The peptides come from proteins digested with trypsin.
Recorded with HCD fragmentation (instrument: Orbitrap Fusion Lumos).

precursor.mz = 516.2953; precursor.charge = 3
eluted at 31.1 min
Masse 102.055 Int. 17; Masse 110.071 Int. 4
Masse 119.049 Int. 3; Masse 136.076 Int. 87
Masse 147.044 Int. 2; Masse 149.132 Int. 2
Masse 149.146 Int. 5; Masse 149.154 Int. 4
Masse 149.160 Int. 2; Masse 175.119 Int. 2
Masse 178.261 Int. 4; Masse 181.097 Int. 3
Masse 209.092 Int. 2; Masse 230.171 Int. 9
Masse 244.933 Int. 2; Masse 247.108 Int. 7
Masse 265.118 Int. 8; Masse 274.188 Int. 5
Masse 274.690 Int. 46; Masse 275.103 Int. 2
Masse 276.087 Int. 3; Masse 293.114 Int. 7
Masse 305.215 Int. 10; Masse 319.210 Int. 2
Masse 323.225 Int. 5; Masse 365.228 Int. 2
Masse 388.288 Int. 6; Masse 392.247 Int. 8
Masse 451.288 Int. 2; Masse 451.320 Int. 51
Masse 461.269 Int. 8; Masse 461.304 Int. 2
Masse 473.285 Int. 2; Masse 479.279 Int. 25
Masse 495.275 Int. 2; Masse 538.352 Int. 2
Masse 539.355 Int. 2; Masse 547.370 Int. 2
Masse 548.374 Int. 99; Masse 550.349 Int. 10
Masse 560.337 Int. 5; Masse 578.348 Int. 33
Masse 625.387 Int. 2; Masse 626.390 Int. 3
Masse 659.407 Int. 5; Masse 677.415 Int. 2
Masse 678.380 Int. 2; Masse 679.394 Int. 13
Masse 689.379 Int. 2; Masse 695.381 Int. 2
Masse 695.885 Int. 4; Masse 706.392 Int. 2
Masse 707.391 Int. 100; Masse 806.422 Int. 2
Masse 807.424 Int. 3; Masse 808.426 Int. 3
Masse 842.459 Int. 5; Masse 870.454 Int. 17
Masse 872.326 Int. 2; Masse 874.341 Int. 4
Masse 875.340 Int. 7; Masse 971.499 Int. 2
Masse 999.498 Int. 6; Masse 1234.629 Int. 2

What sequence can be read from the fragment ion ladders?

Precursor: m/z 516.2953; charge: 3+; neutral mass: 1545.864 Da.

The y ladder begins at 19.018 (water plus a proton) and is read from the C-terminus:
y1 451.320: +432.302 = K(+304.21)
y2 548.374: +97.054 = P
y3 677.415: +129.041 = E
Taking the last y ion from MH+ leaves 869.46 = a stretch that the mass alone does not identify

Series: b; read from: N-terminus; start: a proton (1.007):
b1 392.247: +391.240 = S with the terminal +304.21
b2 479.279: +87.032 = S
b3 578.348: +99.069 = V
b4 707.391: +129.043 = E
b5 870.454: +163.063 = Y
b6 999.498: +129.044 = E
Subtracting water and the last b ion from MH+: 529.36 = perhaps K(+304.21) + P (order unknown)

The matching peptide is (+304.21)-SSVEYEPK(+304.21); 1545.854 Da is its calculated mass.

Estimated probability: 90%
Peaks accounted for: 451.32 -> y1, 548.37 -> y2, 274.69 -> y2^2, 677.42 -> y3, 392.25 -> b1, 479.28 -> b2, 578.35 -> b3, 707.39 -> b4, 870.45 -> b5, 999.50 -> b6, 659.41 -> y3-H2O, 461.27 -> b2-H2O, 560.34 -> b3-H2O, 689.38 -> b4-H2O, 451.29 -> a2, 550.35 -> a3, 679.39 -> a4, 842.46 -> a5, 971.50 -> a6, 265.12 -> internal EY-CO, 275.10 -> internal EY-H2O, 293.11 -> internal EY, 102.06 -> imm(E), 136.08 -> imm(Y), 305.22 -> cleaved tag